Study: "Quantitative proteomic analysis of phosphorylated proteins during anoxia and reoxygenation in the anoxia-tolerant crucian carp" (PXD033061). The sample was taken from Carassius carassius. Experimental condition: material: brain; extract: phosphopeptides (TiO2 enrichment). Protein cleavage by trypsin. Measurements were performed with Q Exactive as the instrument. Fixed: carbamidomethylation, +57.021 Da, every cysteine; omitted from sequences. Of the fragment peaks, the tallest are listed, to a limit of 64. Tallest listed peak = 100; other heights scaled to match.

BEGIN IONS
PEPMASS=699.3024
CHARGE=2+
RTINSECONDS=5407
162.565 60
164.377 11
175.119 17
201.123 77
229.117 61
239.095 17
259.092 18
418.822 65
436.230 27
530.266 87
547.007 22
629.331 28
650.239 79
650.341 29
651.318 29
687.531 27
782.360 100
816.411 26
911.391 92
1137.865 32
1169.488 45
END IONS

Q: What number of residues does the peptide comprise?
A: Length: 11 residues.

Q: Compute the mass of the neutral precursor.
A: 1396.590 Da, from (m/z − 1.00728) × 2.

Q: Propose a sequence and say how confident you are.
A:
#1 DLEEEMNTFNR (near certain, 99%)

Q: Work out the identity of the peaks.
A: 175.119 [y1]; 201.123 [a2]; 229.117 [b2]; 259.092 [internal EE]; 436.230 [y3]; 651.318 [y5]; 782.360 [y6]; 1169.488 [y9]

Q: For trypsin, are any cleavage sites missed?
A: The peptide contains none.